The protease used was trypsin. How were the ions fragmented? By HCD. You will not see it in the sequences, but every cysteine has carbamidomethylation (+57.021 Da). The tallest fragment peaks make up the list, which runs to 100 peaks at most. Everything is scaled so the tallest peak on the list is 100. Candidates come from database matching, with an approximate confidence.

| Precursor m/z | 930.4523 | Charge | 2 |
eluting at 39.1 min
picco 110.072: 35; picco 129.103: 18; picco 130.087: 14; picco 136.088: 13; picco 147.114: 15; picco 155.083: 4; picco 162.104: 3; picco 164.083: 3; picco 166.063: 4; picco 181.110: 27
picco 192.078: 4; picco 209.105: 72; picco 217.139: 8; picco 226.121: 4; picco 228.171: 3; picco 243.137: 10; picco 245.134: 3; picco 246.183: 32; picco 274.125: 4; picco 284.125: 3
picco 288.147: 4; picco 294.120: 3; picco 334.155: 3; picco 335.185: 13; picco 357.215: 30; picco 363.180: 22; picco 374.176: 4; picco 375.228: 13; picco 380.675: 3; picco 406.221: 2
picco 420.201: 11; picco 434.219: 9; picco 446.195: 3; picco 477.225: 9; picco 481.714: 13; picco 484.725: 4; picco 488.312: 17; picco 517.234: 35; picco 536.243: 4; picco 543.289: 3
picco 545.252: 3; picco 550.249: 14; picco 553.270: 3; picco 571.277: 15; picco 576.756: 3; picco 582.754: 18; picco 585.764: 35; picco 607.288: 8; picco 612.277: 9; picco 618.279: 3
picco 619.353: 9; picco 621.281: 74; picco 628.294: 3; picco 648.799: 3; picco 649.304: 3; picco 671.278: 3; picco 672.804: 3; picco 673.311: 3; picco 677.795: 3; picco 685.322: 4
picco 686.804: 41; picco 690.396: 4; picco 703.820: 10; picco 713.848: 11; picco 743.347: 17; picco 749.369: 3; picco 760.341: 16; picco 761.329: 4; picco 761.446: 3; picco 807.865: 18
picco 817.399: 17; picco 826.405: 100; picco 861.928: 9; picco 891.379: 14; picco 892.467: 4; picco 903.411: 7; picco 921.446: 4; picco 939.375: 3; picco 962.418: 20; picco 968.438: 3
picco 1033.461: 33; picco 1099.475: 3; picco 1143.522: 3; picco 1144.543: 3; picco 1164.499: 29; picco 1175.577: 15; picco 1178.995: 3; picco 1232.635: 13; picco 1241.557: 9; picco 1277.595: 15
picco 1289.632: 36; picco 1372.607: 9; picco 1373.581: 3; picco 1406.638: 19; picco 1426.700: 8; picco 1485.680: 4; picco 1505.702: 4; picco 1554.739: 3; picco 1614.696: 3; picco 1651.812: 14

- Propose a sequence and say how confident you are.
  HAPGAHGGPGEMAAMIEVK, 99%

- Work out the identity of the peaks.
  826.405  y17²⁺
621.281  b14²⁺
209.105  b2
686.804  b15²⁺
1289.632  y13
110.072  immonium H
585.764  b13²⁺
246.183  y2
357.215  y3-H2O
181.110  a2
363.180  b4
807.865  b17²⁺
129.103  y1-H2O
488.312  y4
817.399  y17-H2O²⁺
743.347  b16²⁺
1175.577  y11
571.277  b6
147.114  y1
550.249  b12²⁺
130.087  y1-NH3
1651.812  y17
375.228  y3
335.185  a4
420.201  b10²⁺
713.848  y14²⁺
243.137  IE internal
861.928  y18²⁺
619.353  y5
612.277  b14-H2O²⁺
1241.557  b14
1372.607  b15
434.219  b5
477.225  PGAHGG internal
1426.700  y14
217.139  MI-CO internal
921.446  prec-H2O²⁺
690.396  y6
274.125  MAA internal
374.176  MIE internal
1485.680  b16
685.322  b8
484.725  b11²⁺
155.083  PG internal
288.147  b3-H2O
226.121  APG internal
892.467  y8
284.125  PGE internal
968.438  b11
1554.739  y16
245.134  MI internal
628.294  b7
749.369  y15²⁺
553.270  b6-H2O
576.756  b13-H2O²⁺
1099.475  b12
677.795  b15-H2O²⁺
228.171  y2-H2O
406.221  a5

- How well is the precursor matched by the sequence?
  Against the calculated m/z of 930.4482, the error is +4.4 ppm.